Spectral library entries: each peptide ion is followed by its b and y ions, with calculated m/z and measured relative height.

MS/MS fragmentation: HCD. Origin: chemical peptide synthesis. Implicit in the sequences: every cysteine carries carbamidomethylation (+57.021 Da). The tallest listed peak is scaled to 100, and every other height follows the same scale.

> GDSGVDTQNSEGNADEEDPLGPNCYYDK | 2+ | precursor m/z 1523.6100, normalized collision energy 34
- 425.203 | 30 (y3);
- 959.393 | 59 (y7);
- 1016.414 | 99 (y8);
- 1226.551 | 100 (y10)

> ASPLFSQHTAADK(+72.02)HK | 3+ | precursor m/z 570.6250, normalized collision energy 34
- 147.113 | 100 (y1);
- 159.076 | 28 (b2);
- 284.172 | 10 (y2);
- 369.213 | 13 (b4);
- 371.198 | 5 (y6++);
- 484.288 | 24 (y3);
- 490.251 | 6 (y8++);
- 554.281 | 16 (y9++);
- 597.797 | 19 (y10++);
- 599.315 | 10 (y4);
- 603.314 | 17 (b6);
- 670.352 | 24 (y5);
- 671.331 | 48 (y11++);
- 727.873 | 30 (y12++);
- 741.389 | 32 (y6);
- 776.399 | 19 (y13++);
- 842.437 | 24 (y7);
- 868.431 | 23 (b8);
- 979.496 | 12 (y8);
- 1194.586 | 8 (y10)

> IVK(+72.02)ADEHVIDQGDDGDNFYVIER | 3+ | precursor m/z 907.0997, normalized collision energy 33
- 175.119 | 98 (y1);
- 213.160 | 46 (b2);
- 300.174 | 13 (b5++);
- 304.162 | 60 (y2);
- 413.276 | 42 (b3);
- 417.246 | 79 (y3);
- 516.314 | 58 (y4);
- 679.377 | 93 (y5);
- 826.446 | 33 (y6);
- 865.441 | 65 (b7);
- 940.489 | 61 (y7);
- 964.510 | 38 (b8);
- 1055.516 | 31 (y8);
- 1077.594 | 34 (b9);
- 1112.537 | 81 (y9);
- 1227.564 | 39 (y10);
- 1254.070 | 19 (y21++);
- 1399.612 | 100 (y12);
- 1527.671 | 21 (y13);
- 1642.698 | 34 (y14)

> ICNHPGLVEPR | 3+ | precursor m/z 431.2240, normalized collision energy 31
- 175.119 | 34 (y1);
- 250.645 | 1 (y4++);
- 263.116 | 3 (b4++);
- 272.172 | 100 (y2);
- 274.122 | 13 (b2);
- 307.187 | 1 (y5++);
- 340.153 | 7 (b6++);
- 384.224 | 30 (y7++);
- 396.695 | 2 (b7++);
- 401.214 | 5 (y3);
- 452.754 | 10 (y8++);
- 500.283 | 15 (y4);
- 509.775 | 8 (y9++);
- 525.224 | 10 (b4);
- 589.790 | 67 (y10++);
- 613.367 | 12 (y5);
- 622.277 | 1 (b5);
- 670.388 | 26 (y6);
- 679.298 | 7 (b6);
- 767.441 | 80 (y7);
- 792.382 | 3 (b7);
- 891.451 | 1 (b8);
- 904.500 | 3 (y8);
- 1018.543 | 1 (y9)

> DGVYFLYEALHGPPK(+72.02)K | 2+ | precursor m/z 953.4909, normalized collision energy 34
- 147.113 | 17 (y1);
- 173.056 | 12 (b2);
- 272.124 | 100 (b3);
- 347.229 | 14 (y2);
- 435.187 | 24 (b4);
- 444.282 | 27 (y3);
- 541.334 | 81 (y4);
- 582.256 | 16 (b5);
- 598.356 | 100 (y5);
- 606.325 | 9 (y10++);
- 695.340 | 10 (b6);
- 735.415 | 61 (y6);
- 736.401 | 22 (y12++);
- 817.932 | 5 (y13++);
- 848.499 | 20 (y7);
- 919.536 | 37 (y8);
- 1048.579 | 40 (y9);
- 1211.642 | 92 (y10);
- 1324.726 | 50 (y11);
- 1365.647 | 8 (b12);
- 1471.794 | 29 (y12);
- 1634.858 | 8 (y13)